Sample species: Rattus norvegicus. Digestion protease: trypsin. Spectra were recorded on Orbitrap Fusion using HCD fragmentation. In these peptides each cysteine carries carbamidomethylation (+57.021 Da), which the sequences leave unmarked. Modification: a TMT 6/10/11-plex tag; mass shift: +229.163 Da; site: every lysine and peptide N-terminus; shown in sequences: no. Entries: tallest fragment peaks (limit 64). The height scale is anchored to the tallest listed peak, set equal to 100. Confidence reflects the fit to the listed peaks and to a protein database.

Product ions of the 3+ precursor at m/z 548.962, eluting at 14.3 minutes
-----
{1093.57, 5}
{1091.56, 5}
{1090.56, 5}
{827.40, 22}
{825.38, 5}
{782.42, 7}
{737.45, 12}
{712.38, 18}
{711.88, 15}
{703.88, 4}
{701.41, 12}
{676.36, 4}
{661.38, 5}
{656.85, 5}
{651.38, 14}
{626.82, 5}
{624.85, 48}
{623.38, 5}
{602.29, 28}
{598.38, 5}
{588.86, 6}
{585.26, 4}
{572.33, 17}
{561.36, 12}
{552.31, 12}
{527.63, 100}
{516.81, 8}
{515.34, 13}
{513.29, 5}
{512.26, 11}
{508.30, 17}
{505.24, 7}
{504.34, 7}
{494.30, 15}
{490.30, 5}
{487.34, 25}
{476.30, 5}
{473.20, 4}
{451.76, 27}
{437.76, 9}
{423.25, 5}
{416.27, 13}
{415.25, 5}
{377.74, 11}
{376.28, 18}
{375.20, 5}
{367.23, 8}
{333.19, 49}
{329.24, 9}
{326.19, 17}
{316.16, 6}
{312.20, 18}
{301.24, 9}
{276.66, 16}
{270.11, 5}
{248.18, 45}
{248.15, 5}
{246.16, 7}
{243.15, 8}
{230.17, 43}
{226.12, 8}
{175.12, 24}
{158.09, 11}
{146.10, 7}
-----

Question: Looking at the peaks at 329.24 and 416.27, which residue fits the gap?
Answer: The interval measures 87.03 and matches serine (S), residue mass 87.03.

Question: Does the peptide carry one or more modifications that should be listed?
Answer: Yes. To be listed: oxidation on M4.

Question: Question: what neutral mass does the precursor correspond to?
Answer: The m/z less the proton mass (1.00728), all multiplied by 3, is 1643.864 Da.

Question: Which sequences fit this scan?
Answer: VSVM(+15.99)RPQPGDTGR
How sure: 99%

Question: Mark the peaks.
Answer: {"y1-NH3": 158.09, "y1": 175.12, "intact tag": 230.17, "internal PGD": 270.11, "a1": 301.24, "y3-NH3": 316.16, "b1": 329.24, "y3": 333.19, "b2": 416.27, "a3": 487.34, "y5": 505.24, "b7-H2O++": 513.29, "b3": 515.34, "precursor-CH4SO+++": 527.63, "y6-NH3": 585.26, "b4-CH4SO": 598.38, "y6": 602.29, "b10++": 656.85, "y8": 827.40}

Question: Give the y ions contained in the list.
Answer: y1, y3, y5, y6 and y8.

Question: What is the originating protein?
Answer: Anthrax toxin receptor 1 (Antxr1, Q0PMD2), residues 466 to 478.

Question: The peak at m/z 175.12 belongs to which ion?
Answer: Identity of m/z 175.12: y1 - the last residue (R), charge 1+.

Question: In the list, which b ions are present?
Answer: b1, b2, b3 and b10.